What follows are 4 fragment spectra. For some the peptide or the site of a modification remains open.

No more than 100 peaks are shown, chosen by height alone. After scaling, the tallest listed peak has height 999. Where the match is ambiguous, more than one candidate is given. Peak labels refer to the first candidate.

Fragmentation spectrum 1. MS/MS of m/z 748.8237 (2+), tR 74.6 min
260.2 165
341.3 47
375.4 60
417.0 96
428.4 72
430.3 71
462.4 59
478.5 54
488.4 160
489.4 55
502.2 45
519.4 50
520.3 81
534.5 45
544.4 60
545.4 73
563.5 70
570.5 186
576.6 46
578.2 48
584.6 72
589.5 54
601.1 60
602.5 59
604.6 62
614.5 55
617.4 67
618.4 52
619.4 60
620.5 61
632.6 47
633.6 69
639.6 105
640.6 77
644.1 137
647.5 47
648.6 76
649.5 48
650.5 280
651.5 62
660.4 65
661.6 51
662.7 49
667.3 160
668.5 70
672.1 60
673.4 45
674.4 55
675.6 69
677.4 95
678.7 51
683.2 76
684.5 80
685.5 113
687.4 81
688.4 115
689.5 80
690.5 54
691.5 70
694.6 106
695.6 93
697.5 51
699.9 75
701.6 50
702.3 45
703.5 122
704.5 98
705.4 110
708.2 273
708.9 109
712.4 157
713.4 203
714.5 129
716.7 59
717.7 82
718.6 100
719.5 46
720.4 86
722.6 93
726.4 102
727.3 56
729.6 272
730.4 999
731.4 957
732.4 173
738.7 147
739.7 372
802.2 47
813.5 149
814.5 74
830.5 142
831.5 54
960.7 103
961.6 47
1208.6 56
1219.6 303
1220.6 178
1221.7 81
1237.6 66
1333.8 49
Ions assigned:
y2 260.2
y3 375.4
y4 462.4
b4-17 520.3
y5 563.5
y6 650.5
y6 13C 651.5
b5-17 667.3
b5 684.5
precursor-18^2 739.7
y7 813.5
y7 13C 814.5
b6-17 830.5
b6-17 13C 831.5
y8 960.7
y8 13C 961.6
y10 1208.6
b10-18 1219.6
b10-18 13C 1220.6
b10 1237.6
Top hit: QC(cam)TM(ox)FYSTSN(deam)IK
Confidence in the match: 0.99

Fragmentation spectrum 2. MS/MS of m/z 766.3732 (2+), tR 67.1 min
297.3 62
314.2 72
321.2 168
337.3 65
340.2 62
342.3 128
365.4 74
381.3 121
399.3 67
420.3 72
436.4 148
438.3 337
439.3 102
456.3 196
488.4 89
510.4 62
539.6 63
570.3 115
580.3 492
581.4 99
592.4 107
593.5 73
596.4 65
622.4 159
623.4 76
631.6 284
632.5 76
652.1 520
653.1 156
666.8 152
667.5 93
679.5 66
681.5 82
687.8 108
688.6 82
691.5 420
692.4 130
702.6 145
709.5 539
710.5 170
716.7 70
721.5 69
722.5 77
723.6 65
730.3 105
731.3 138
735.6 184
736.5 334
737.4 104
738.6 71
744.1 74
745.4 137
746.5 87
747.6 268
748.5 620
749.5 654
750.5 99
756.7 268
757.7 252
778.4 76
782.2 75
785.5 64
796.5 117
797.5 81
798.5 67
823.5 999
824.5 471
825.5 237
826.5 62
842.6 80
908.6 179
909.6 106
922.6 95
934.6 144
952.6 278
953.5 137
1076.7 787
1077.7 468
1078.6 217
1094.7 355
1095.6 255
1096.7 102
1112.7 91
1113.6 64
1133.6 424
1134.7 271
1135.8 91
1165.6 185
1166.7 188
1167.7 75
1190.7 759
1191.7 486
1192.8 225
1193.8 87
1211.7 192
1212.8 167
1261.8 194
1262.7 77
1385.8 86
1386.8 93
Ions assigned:
y2 321.2
b5 342.3
b6-18 381.3
b6 399.3
y3 420.3
b7-18 438.3
b7-18 13C 439.3
b7 456.3
y4 580.3
y4 13C 581.4
b9-18 592.4
y13^2 631.6
y5 679.5
b10-18 691.5
b10-18 13C 692.4
y15^2 702.6
b10 709.5
b10 13C 710.5
y6 736.5
y6 13C 737.4
b11-18 778.4
b11 796.5
y7 823.5
y7 13C 824.5
y8 922.6
b13-18 934.6
b13 952.6
b13 13C 953.5
y10 1076.7
y10 13C 1077.7
b14-18 1094.7
b14-18 13C 1095.6
b14 1112.7
b14 13C 1113.6
y11 1133.6
y11 13C 1134.7
y12 1190.7
y12 13C 1191.7
b15 1211.7
b15 13C 1212.8
y13 1261.8
y13 13C 1262.7
b16 1385.8
y15-17 1386.8
Top hit: AGAAAGGPGVSGVC(cam)VC(pam)K
Confidence in the match: 0.75
Competing matches: another sequence or form (0.25)

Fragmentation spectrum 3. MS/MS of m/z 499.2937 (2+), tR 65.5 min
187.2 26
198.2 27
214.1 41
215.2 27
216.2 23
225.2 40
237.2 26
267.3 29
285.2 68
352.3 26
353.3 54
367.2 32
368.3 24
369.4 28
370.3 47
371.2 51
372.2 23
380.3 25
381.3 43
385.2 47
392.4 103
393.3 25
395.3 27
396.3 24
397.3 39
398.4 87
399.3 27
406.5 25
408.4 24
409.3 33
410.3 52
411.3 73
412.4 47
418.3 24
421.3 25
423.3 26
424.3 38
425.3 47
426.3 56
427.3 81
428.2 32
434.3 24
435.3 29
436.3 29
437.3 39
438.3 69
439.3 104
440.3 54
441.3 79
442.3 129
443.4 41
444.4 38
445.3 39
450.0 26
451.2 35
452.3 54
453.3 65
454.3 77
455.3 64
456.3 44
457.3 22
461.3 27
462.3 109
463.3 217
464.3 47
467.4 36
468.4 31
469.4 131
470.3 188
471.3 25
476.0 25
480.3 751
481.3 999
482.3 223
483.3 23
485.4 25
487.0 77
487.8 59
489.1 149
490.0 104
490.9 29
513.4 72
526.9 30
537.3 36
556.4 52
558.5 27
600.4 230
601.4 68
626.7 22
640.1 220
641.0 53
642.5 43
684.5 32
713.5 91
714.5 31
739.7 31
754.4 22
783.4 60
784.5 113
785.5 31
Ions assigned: -
Top hit: none found

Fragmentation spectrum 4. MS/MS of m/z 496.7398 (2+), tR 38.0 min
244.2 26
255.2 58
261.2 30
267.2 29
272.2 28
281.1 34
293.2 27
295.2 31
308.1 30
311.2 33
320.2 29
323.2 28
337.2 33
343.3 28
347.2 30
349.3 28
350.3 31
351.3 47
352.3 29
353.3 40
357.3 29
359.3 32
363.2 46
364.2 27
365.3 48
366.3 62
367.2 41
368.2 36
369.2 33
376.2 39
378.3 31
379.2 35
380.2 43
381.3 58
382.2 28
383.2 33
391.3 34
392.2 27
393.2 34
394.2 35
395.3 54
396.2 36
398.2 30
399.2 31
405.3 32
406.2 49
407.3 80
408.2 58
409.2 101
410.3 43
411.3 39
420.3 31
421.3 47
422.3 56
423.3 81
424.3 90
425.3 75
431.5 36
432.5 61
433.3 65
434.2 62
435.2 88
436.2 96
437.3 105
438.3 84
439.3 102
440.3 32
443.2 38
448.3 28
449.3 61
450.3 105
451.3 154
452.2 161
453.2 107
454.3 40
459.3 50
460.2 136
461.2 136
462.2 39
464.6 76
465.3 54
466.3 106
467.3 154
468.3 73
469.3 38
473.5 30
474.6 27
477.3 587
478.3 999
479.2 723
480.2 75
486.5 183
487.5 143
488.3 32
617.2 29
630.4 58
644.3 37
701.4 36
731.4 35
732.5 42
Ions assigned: -
Top hit: no confident match

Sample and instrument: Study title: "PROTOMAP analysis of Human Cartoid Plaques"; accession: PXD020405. The biological material was derived from Homo sapiens. The study compares the proteome of ruptured (ulcerated) regions of human carotid atherosclerotic plaques with stable plaque tissue from the same specimens, using the PROTOMAP approach. Proteolysis was carried out with trypsin. The method of fragmentation was CID. Fragment m/z values are accurate only to about 0.5.